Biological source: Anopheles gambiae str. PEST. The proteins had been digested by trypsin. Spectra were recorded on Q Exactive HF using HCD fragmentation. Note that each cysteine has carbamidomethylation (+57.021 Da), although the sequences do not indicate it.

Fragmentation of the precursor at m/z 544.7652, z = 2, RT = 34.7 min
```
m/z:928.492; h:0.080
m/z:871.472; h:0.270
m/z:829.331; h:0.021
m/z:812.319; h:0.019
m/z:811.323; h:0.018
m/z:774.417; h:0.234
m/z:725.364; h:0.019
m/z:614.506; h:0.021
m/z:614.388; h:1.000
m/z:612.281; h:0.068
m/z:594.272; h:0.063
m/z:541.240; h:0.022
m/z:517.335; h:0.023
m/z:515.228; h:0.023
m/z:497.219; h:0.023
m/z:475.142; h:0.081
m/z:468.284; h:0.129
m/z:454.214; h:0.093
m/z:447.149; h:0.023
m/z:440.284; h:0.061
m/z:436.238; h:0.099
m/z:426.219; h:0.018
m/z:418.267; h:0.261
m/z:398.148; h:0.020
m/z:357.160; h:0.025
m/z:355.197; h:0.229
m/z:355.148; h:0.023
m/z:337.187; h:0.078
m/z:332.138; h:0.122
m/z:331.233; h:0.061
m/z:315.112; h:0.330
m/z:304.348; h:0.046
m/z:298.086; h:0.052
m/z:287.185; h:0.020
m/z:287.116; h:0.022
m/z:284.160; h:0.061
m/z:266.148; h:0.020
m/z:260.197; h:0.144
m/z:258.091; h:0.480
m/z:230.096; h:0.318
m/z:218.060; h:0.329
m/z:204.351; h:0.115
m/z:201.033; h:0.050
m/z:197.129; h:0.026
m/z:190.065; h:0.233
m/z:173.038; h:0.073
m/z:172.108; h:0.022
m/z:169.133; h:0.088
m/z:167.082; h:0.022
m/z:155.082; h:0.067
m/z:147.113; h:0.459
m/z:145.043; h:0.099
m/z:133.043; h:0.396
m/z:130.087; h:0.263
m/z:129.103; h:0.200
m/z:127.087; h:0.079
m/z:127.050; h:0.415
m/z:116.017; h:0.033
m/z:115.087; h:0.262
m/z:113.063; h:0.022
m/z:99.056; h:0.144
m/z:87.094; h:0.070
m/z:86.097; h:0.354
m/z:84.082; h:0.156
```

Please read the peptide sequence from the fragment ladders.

Precursor m/z 544.7652, charge 2+, neutral mass 1087.516 Da.

Starting from water plus a proton (19.018), the y series reads from the C-terminus:
y1 147.113: +128.095 = K
y2 260.197: +113.084 = L/I
y3 331.233: +71.036 = A
y4 418.267: +87.034 = S
y5 517.335: +99.068 = V
y6 614.388: +97.053 = P
y7 774.417: +160.029 = C(+57.02)
y8 871.472: +97.055 = P
y9 928.492: +57.020 = G
Interval from the last y ion to the full peptide (MH+): 160.03 = C(+57.02)

b series, N-terminal residue first, counted from a proton (1.007):
b2 218.060: +217.053 = a gap (could be C(+57.02) + G, in either order)
b3 315.112: +97.052 = P
b4 475.142: +160.030 = C(+57.02)
b? 829.331: +354.189 = unidentified residues
From: last b ion; to: whole peptide (MH+ - H2O); difference: 241.18 = a gap (could be K + L/I, in either order)

Peptide matched to the spectrum: CGPCPVSAIK, computed mass 1087.515 Da. The masses do not tell L from I, so that choice is not read from the ladders.

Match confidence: high, 99%
Annotation:
84.082	imm. K-17
86.097	imm. L/I
127.087	GP-28 internal
129.103	y1-18
130.087	y1-17
133.043	a1
147.113	y1
155.082	GP internal
169.133	PV-28 internal
190.065	a2
197.129	PV internal
218.060	b2
230.096	PC-28 internal
258.091	PC internal
260.197	y2
266.148	PVS-18 internal
284.160	PVS internal
287.116	a3
315.112	b3
331.233	y3
355.197	PVSA internal
357.160	CPV internal
418.267	y4
436.238	y8^2
447.149	a4
454.214	PCPV internal
468.284	PVSAI internal
475.142	b4
517.335	y5
541.240	PCPVS internal
612.281	PCPVSA internal
614.388	y6
774.417	y7
811.323	b8-18
829.331	b8
871.472	y8
928.492	y9